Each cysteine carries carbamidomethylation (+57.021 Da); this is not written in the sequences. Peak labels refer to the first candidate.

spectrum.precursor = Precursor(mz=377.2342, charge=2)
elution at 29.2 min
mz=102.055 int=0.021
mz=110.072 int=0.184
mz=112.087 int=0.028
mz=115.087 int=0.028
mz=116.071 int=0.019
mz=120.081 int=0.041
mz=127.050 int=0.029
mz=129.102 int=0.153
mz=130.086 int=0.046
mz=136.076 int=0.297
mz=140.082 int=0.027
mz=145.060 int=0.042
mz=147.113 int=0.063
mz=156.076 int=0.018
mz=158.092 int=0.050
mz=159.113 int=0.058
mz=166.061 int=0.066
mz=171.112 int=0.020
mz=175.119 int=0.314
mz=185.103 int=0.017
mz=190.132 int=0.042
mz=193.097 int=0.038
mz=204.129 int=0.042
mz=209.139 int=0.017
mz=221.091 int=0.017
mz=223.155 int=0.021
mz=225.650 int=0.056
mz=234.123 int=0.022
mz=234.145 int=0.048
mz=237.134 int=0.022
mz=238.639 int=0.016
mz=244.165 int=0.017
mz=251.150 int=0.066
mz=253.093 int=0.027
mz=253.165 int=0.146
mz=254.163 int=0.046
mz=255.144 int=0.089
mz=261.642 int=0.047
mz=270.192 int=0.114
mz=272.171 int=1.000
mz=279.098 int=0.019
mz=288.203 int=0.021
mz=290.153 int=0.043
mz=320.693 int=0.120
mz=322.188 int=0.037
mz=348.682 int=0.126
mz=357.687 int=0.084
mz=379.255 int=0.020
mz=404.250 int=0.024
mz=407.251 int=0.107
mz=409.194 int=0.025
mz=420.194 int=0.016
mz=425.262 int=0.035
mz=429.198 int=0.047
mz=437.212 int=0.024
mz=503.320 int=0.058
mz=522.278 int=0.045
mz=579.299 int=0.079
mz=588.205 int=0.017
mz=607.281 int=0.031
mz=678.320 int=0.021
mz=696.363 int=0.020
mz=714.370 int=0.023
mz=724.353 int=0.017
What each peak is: 147.113 (y1 +K) | 234.145 (y2 +S) | 404.250 (y4 +AV) | 503.320 (y5 +V) | 320.693 (y6^2+ +H) | 251.150 (b2 +IH) | 129.102 (y1-H2O) | 130.086 (y1-NH3) | 223.155 (a2) | 110.072 (immonium H)
Peptide call: IHVAVSK
Confidence: 0.90
Close rivals: -
Formula: C34H60N10O9 | Monoisotopic mass: 752.4545 Da | Precursor mass error: -0.8 ppm | Protein match: Titin (Ttn, A2ASS6) | Protein positions: 10160-10166 | Observed mass: 752.454 Da

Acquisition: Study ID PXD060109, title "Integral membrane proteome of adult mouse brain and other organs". Species of origin: Mus musculus. Experimental condition: genotype: wild type; material: skeletal muscle; extract: integral membrane fraction (carbonate-extracted); time: adult. Protease: trypsin.